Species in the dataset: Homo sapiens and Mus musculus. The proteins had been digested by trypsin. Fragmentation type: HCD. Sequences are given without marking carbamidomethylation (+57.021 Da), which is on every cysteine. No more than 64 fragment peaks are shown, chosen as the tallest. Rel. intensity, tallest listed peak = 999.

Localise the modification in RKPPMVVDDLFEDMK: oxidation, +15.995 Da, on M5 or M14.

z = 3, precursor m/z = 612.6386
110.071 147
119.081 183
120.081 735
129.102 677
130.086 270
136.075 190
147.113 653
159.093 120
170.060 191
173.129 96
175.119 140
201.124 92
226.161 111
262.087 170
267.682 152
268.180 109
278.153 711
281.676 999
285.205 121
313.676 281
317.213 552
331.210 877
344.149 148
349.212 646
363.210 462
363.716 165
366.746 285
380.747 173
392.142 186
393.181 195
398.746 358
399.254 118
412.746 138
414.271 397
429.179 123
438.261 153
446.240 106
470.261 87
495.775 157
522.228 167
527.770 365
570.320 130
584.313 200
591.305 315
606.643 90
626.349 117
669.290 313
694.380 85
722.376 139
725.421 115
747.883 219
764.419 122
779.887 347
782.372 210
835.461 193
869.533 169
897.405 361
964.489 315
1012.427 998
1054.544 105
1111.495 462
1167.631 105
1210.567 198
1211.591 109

y2 at 278.153, b6²⁺ at 363.210 and y8 at 1012.427 can be explained by M5 but not by M14. RKPPM(ox)VVDDLFEDMK, modified at M5.

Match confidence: 99%
Peak identities:
* 120.081 = immonium F
* 129.102 = y1-H2O
* 130.086 = y1-NH3
* 147.113 = y1
* 268.180 = b2-NH3
* 278.153 = y2
* 285.205 = b2
* 313.676 = b5²⁺
* 344.149 = internal DDL
* 363.210 = b6²⁺
* 393.181 = y3
* 412.746 = b7²⁺
* 470.261 = b8²⁺
* 522.228 = y4
* 527.770 = b9²⁺
* 584.313 = b10²⁺
* 591.305 = precursor-CH4SO³⁺
* 606.643 = precursor-H2O³⁺
* 626.349 = b5
* 669.290 = y5
* 722.376 = b12²⁺
* 725.421 = b6
* 779.887 = b13²⁺
* 782.372 = y6
* 897.405 = y7
* 1012.427 = y8
* 1054.544 = b9
* 1111.495 = y9
* 1167.631 = b10
* 1210.567 = y10